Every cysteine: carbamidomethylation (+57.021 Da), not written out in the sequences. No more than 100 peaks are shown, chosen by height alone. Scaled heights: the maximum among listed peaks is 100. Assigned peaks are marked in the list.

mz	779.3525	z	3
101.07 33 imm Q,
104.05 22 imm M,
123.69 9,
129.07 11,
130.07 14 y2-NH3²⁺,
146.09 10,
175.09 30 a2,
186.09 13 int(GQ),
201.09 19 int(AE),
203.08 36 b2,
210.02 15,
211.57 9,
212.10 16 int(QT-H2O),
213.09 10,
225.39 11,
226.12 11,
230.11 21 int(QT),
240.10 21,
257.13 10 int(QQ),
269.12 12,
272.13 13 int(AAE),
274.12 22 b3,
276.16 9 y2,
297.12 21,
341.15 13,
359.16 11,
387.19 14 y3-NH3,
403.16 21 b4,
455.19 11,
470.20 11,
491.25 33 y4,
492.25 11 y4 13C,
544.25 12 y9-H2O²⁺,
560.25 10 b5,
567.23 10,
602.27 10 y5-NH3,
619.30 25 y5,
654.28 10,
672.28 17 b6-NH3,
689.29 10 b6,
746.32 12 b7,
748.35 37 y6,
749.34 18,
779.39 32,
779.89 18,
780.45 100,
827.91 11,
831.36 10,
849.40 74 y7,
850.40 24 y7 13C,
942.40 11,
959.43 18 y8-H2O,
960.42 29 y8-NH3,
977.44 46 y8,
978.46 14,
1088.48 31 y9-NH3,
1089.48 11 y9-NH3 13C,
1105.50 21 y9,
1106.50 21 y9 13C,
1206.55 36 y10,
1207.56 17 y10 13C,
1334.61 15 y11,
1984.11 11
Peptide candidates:
1. MAAER[Deamidated]EGQQQTQQTEQSQEK (confidence 90%)
Modified residues: citrullination on R5
Precursor mass error: +0.4 ppm
Matched intensity: 65%
Bond coverage: 15 of 19
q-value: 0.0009
Measured neutral mass: 2335.036 Da
Residues whose order the peaks leave open: M1-A2, S17-Q18, E19-K20

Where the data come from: The proteins were cleaved with trypsin. Instrument and fragmentation method: Q Exactive, HCD.